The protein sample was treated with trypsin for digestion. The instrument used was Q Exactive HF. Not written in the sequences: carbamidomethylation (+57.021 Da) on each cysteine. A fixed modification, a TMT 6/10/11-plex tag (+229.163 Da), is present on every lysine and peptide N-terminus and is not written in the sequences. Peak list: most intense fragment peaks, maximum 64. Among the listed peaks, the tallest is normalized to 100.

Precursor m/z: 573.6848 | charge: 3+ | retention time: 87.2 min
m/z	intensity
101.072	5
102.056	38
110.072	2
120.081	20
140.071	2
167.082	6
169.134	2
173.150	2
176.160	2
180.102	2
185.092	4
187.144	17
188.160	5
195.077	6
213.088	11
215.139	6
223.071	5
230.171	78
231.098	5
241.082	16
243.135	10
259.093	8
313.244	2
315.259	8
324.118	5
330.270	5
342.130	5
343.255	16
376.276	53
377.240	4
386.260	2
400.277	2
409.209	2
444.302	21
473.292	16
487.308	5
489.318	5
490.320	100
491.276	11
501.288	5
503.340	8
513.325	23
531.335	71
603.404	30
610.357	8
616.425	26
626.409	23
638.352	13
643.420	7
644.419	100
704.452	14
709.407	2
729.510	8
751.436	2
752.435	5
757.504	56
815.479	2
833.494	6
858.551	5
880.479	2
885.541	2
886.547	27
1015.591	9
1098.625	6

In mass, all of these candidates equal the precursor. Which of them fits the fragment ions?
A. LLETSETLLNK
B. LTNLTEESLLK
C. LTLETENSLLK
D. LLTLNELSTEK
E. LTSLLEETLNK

The answer is E, LTSLLEETLNK.

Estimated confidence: high
Peak labels: 490.320 [y2]; 644.419 [b4]; 230.171 [tag ion]; 531.335 [b3]; 757.504 [b5]; 376.276 [y1]; 102.056 [immonium E]; 603.404 [y3]; 886.547 [b6]; 616.425 [a4]; 626.409 [b4-H2O]; 513.325 [b3-H2O]; 444.302 [b2]; 187.144 [internal TL-CO]; 343.255 [b1]; 241.082 [internal EE-H2O]; 473.292 [y2-NH3]; 704.452 [y4]; 213.088 [internal ET-H2O]; 243.135 [internal LE]; 1015.591 [b7]; 315.259 [a1]; 503.340 [a3]; 259.093 [internal EE]; 729.510 [a5]; 215.139 [internal TL]; 833.494 [y5]; 1098.625 [b8-H2O]; 858.551 [a6]; 231.098 [internal ET]; 815.479 [y5-H2O]